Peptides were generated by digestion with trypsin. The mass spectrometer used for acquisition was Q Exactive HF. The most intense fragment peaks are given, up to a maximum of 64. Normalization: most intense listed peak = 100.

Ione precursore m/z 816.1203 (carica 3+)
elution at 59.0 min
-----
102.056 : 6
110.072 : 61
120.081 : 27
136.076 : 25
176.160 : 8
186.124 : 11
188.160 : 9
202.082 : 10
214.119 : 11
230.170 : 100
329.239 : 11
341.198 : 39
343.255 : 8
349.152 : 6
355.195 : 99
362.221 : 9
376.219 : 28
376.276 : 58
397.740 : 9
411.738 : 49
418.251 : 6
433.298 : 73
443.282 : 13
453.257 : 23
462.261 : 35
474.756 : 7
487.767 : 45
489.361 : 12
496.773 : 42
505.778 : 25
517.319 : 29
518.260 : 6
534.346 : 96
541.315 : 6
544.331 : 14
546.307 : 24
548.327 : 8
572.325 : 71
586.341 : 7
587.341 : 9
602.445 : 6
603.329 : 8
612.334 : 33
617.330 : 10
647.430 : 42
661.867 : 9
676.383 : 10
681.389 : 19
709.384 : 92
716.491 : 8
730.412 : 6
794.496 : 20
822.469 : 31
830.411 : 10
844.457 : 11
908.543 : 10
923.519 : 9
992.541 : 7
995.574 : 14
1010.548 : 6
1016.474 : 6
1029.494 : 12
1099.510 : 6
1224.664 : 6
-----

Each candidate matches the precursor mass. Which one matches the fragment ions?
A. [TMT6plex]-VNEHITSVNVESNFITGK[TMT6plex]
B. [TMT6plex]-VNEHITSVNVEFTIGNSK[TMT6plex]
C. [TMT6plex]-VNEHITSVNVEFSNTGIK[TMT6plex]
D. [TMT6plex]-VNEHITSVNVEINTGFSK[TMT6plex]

Candidate A.

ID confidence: very high
Marked peaks:
376.276 y1+
433.298 y2+
534.346 y3+
647.430 y4+
794.496 y5+
908.543 y6+
995.574 y7+
329.239 b1+
443.282 b2+
572.325 b3+
709.384 b4+
355.195 b4++
822.469 b5+
411.738 b5++
923.519 b6+
462.261 b6++
1010.548 b7+
505.778 b7++
612.334 b9++
661.867 b10++
517.319 y3-NH3+
453.257 b6-H2O++
992.541 b7-H2O+
496.773 b7-H2O++
546.307 b8-H2O++
603.329 b9-H2O++
544.331 a3+
681.389 a4+
186.124 VN-CO internal
202.082 SN internal
214.119 VN internal
349.152 SNF internal
102.056 imm. E
110.072 imm. H
120.081 imm. F
230.170 tag ion